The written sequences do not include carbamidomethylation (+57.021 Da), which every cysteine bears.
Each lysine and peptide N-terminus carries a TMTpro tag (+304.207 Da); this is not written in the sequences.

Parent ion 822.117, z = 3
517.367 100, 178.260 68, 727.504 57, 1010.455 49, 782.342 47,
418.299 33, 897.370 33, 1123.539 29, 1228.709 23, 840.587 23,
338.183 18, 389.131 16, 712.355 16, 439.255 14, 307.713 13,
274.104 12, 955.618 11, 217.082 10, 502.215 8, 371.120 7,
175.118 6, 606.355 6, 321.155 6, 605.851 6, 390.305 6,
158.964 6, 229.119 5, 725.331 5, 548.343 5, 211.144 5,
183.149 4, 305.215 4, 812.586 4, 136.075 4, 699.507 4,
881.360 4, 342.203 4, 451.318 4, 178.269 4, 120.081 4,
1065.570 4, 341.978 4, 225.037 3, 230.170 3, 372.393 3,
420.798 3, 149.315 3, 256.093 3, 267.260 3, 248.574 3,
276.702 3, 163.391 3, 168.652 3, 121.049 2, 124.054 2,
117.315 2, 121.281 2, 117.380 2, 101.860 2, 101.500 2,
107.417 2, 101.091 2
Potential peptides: {"LVPLLDTGDIIIDGGNSEYR": "99%"}
Modified residues: only the fixed ones
Elemental formula: C103[13C]7H179N25[15N]2O36
Explained intensity: 71%
Cleavages seen: 12 of 19
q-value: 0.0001
Neutral mass: 2463.329 Da
Residues the ladder does not order: P3-L4, T7-D9, G14-E18
Ions assigned:
175.118,y1 +R
338.183,y2 +Y
782.342,y7
897.370,y8 +D
1010.455,y9 +I
1123.539,y10 +I
418.299,b1 +L
517.367,b2 +V
727.504,b4 +PL
840.587,b5 +L
955.618,b6 +D
1228.709,b9 +TGD
321.155,y2-NH3
390.305,a1
699.507,a4
183.149,PL-CO internal
211.144,PL internal
217.082,DT internal
229.119,LD internal
256.093,DTG-H2O internal
274.104,DTG internal
342.203,LLD internal
389.131,DTGD internal
439.255,PLLD internal
136.075,immonium Y
305.215,tag ion

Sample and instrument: The sample originates from Mus musculus. Protein digestion was performed with trypsin. Mass spectrometer Orbitrap Fusion Lumos, fragmentation HCD.